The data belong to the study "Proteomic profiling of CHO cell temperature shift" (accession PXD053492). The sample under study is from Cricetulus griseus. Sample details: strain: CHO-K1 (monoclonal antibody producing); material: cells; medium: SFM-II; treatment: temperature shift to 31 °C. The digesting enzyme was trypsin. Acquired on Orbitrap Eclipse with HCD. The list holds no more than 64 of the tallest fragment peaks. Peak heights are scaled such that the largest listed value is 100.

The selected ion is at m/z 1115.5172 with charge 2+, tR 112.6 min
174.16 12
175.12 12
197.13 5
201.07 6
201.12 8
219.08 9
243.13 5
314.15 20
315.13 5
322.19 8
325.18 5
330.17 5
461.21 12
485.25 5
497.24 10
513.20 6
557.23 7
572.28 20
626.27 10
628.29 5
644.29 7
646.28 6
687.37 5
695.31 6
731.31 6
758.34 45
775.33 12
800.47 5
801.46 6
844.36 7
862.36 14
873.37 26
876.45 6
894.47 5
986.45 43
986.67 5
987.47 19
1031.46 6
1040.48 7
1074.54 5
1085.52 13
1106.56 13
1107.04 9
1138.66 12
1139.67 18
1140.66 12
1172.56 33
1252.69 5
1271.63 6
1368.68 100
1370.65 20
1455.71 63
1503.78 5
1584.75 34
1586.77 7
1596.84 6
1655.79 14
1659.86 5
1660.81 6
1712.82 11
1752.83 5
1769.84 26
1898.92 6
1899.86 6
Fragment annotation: 175.12 = y1, 197.13 = int PV, 201.07 = b2-18, 201.12 = int SL, 219.08 = b2, 243.13 = int LE, 314.15 = b3-18, 315.13 = int EGGA, 322.19 = y2, 330.17 = int SLE, 461.21 = b4, 485.25 = y3, 572.28 = y4, 646.28 = b7, 758.34 = y6, 775.33 = b8, 844.36 = b9-18, 862.36 = b9, 873.37 = y7, 986.45 = y8, 1040.48 = b11-18, 1085.52 = y9, 1172.56 = y10, 1271.63 = y11, 1368.68 = y12, 1455.71 = y13, 1584.75 = y14, 1655.79 = y15, 1712.82 = y16, 1769.84 = y17
Leading candidate: MSLEGGAESPVSVLDGESYFR (firm)
Modifications: none; Theoretical neutral mass: 2229.0260 Da; Precursor error: -2.7 ppm; Matched intensity: 68%; Cleavages seen: 17 of 20; Protein: Caspase-8 (Casp8, B2CMK5)